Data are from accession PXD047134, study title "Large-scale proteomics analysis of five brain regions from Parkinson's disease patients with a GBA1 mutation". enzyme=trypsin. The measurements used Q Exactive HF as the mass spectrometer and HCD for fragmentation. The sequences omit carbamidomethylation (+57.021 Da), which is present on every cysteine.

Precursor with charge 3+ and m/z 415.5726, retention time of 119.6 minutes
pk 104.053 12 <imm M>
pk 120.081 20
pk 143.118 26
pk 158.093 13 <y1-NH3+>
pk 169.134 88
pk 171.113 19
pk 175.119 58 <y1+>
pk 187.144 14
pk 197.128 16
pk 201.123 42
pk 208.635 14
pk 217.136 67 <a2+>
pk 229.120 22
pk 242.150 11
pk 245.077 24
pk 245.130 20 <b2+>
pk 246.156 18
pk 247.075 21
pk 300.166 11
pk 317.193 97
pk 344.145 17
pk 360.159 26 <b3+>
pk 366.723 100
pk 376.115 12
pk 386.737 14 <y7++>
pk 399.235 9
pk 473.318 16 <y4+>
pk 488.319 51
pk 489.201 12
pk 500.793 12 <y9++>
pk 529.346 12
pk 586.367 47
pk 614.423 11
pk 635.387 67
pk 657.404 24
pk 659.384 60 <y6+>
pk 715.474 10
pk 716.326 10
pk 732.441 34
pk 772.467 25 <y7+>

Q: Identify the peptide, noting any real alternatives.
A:
* LMDLLGEGLKR [99%]
Further peaks fit a co-eluting peptide: LMDEVAGIVAAR, charge 3, m/z 415.56; its peaks: y2+ at 246.156; y3+ at 317.193; b4+ at 489.201; y5+ at 529.346; y6+ at 586.367; y7+ at 657.404; b7+ at 716.326